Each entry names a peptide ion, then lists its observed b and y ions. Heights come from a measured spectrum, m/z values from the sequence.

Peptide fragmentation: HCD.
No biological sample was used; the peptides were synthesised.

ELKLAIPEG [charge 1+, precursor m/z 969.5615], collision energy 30
• 243.134:5 = b2
• 302.135:30 = y3
• 371.229:14 = b3
• 415.219:8 = y4
• 484.313:41 = b4
• 555.350:100 = b5
• 668.434:98 = b6
• 727.435:2 = y7
• 765.487:2 = b7

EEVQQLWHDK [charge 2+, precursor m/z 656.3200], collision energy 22
• 399.199:50 = y3
• 527.277:100 = y8^2+
• 585.278:100 = y4
• 826.421:50 = y6

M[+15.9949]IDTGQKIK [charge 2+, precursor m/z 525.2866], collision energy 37
• 147.113:69 = y1
• 260.197:32 = y2
• 261.127:21 = b2
• 376.154:21 = b3
• 388.292:17 = y3
• 573.372:23 = y5
• 674.420:38 = y6
• 789.446:100 = y7
• 902.531:10 = y8

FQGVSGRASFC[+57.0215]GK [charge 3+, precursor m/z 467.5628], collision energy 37
• 147.113:48 = y1
• 204.134:73 = y2
• 276.134:28 = b2
• 333.156:10 = b3
• 364.165:47 = y3
• 441.716:13 = y8^2+
• 485.232:47 = y9^2+
• 511.233:14 = y4
• 534.766:14 = y10^2+
• 563.277:100 = y11^2+
• 598.265:11 = y5
• 627.306:5 = y12^2+
• 669.302:18 = y6
• 882.425:13 = y8
• 890.448:5 = b9
• 969.457:69 = y9
• 1125.547:6 = y11